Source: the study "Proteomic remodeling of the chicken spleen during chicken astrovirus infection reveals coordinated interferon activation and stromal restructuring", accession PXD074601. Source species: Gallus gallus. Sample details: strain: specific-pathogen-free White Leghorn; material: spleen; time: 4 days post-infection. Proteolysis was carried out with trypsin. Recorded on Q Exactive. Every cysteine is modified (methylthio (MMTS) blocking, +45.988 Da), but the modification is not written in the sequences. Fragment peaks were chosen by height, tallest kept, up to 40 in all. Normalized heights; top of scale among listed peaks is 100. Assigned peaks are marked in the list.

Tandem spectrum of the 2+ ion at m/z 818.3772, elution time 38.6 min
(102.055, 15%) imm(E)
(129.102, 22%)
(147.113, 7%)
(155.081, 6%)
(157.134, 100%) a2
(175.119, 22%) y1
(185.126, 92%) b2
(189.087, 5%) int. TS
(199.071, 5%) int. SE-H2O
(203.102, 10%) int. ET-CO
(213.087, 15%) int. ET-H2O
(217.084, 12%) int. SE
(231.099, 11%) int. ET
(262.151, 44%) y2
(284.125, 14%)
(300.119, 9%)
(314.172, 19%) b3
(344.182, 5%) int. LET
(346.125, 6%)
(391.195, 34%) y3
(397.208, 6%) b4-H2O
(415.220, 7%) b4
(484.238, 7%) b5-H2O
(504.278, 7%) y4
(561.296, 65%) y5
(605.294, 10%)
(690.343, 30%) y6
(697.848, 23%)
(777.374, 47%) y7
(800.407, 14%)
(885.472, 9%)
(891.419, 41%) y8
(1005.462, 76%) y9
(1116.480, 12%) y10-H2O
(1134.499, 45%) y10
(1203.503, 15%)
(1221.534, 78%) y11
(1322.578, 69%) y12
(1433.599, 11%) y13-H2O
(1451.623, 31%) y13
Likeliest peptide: ALETSENNSEGLESR
Confidence: firm, 99%
Other candidates: none close
Modifications: none; Formula: C64H106N20O30; Share of listed intensity explained: 87%; Bond coverage: 13 of 14; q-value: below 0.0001; Taxon: Gallus gallus; Precursor neutral mass: 1634.740 Da